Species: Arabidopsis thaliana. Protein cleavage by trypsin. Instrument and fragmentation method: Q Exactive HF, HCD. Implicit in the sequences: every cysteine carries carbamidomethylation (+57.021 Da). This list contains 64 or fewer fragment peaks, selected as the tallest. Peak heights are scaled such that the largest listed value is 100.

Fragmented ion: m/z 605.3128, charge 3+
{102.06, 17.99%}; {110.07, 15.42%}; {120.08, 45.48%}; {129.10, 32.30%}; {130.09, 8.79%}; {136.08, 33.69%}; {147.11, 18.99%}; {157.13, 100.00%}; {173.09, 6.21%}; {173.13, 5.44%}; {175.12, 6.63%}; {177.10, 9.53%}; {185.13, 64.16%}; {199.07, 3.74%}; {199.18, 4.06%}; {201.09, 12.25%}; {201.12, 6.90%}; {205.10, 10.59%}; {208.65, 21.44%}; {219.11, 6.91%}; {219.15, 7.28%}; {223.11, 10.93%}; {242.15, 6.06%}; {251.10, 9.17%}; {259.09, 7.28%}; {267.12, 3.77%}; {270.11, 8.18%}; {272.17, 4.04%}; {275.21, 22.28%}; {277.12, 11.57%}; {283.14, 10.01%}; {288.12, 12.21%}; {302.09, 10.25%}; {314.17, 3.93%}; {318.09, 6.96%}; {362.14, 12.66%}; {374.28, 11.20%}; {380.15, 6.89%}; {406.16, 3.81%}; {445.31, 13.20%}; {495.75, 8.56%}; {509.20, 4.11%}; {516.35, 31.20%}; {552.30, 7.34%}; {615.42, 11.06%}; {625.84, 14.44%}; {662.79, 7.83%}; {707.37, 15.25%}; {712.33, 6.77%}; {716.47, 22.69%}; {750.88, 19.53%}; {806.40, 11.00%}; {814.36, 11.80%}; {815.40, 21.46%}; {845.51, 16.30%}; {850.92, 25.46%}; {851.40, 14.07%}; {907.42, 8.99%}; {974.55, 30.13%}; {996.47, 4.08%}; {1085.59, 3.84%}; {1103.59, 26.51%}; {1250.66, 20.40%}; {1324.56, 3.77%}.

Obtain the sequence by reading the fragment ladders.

Charge 3+ and m/z 605.3128 put the neutral mass of the precursor at 1812.917 Da.

y ions: C-terminus first, starting mass water plus a proton (19.018):
y1 147.11: +128.09 = K
y2 275.21: +128.10 = K
y3 374.28: +99.07 = V
y4 445.31: +71.03 = A
y5 516.35: +71.04 = A
y6 615.42: +99.07 = V
y7 716.47: +101.05 = T
y8 845.51: +129.04 = E
y9 974.55: +129.04 = E
y10 1103.59: +129.04 = E
y11 1250.66: +147.07 = F
Subtract the last y ion from the whole peptide (MH+): 563.26 = an open gap

b ladder as read from the N-terminus, with a proton (1.007) as the base:
b2 185.13: +184.12 = a gap consistent with A + L/I
b3 314.17: +129.04 = E

Given the precursor mass, the b ion at 314.17 and the y ion at 1250.66 break bonds that are 250.10 apart: a gap consistent with S + Y

These singly charged ions give only part of the sequence: [gap 184.12]E[gap 250.10]FEEETVAAVKK.

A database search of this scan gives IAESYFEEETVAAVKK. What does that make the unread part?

IA accounts for the 184.12 gap (calc. 184.121).
SY accounts for the 250.10 gap (calc. 250.095).
Calculated mass 1812.915 Da; observed 1812.917 Da.

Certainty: very strong, 99%
Fragment assignments:
147.11  y1
275.21  y2
374.28  y3
445.31  y4
516.35  y5
615.42  y6
716.47  y7
845.51  y8
974.55  y9
1103.59  y10
552.30  y10²⁺
1250.66  y11
625.84  y11²⁺
707.37  y12²⁺
750.88  y13²⁺
815.40  y14²⁺
850.92  y15²⁺
185.13  b2
314.17  b3
129.10  y1-H2O
130.09  y1-NH3
1085.59  y10-H2O
806.40  y14-H2O²⁺
157.13  a2
173.09  AE-CO internal
173.13  TV-CO internal
201.09  AE internal
201.12  TV internal
223.11  SY-CO internal
242.15  VAA internal
251.10  SY internal
259.09  EE internal
270.11  AES-H2O internal
277.12  FE internal
288.12  AES internal
362.14  ESY-H2O internal
380.15  ESY internal
406.16  FEE internal
102.06  imm E
120.08  imm F
136.08  imm Y